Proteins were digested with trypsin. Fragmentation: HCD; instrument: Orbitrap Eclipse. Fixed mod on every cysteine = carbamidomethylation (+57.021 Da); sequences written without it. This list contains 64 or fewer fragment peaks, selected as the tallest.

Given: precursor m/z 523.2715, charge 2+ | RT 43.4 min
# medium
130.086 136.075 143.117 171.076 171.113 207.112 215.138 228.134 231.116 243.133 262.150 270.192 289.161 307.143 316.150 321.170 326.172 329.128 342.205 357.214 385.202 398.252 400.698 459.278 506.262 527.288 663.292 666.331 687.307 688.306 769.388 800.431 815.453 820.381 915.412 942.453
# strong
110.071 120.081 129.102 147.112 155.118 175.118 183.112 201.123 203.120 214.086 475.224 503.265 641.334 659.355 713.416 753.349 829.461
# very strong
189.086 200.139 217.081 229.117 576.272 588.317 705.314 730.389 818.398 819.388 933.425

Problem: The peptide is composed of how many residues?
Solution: Its length is 10 residues.

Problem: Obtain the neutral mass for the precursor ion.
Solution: 1044.528 Da. Working: subtract the proton mass 1.00728 from the m/z, then multiply by 2.

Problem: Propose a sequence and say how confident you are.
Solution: SEVAAPCALK
How sure: 0.99

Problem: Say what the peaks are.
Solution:
| m/z | ion |
|---|---|
| 129.102 | y1-H2O+ |
| 130.086 | y1-NH3+ |
| 147.112 | y1+ |
| 189.086 | a2+ |
| 217.081 | b2+ |
| 316.150 | b3+ |
| 329.128 | int APC |
| 588.317 | y5+ |
| 659.355 | y6+ |
| 730.389 | y7+ |
| 829.461 | y8+ |